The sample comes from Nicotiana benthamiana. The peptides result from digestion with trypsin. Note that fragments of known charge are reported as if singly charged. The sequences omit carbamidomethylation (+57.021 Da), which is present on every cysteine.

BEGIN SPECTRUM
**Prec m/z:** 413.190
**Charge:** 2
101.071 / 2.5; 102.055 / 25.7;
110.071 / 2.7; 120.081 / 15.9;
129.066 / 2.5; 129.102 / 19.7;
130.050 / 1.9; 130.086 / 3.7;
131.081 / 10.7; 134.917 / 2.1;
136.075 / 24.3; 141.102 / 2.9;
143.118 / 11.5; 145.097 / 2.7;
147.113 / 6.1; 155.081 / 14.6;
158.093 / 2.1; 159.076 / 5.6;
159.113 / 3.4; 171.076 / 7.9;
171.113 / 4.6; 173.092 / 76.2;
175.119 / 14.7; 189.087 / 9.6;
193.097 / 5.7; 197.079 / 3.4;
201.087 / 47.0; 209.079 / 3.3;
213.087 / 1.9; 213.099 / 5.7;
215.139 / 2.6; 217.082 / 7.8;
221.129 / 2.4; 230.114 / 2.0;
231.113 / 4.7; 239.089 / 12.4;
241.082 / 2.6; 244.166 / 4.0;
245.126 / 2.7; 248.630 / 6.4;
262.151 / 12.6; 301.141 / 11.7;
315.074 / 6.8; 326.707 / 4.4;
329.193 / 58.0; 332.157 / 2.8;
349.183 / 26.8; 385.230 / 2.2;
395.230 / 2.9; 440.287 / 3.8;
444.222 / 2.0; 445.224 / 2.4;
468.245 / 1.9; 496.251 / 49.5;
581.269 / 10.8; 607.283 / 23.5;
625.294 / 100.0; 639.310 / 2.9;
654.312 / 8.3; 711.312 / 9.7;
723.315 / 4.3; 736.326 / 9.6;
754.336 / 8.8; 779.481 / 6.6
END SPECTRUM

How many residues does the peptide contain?
7 residues long.

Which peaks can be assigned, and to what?
175.119 = y1 | 262.151 = y2 | 349.183 = y3 | 496.251 = y4 | 248.630 = y4++ | 625.294 = y5 | 754.336 = y6 | 201.087 = b2 | 158.093 = y1-NH3 | 245.126 = y2-NH3 | 332.157 = y3-NH3 | 607.283 = y5-H2O | 736.326 = y6-H2O | 173.092 = a2 | 102.055 = immonium E | 120.081 = immonium F

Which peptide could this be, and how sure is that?
AEEFSSR
Estimated probability: 99%
Not ruled out: -

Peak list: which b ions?
b2.

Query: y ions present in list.
y1, y2, y3, y4, y5 and y6.

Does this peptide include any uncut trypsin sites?
The peptide contains none.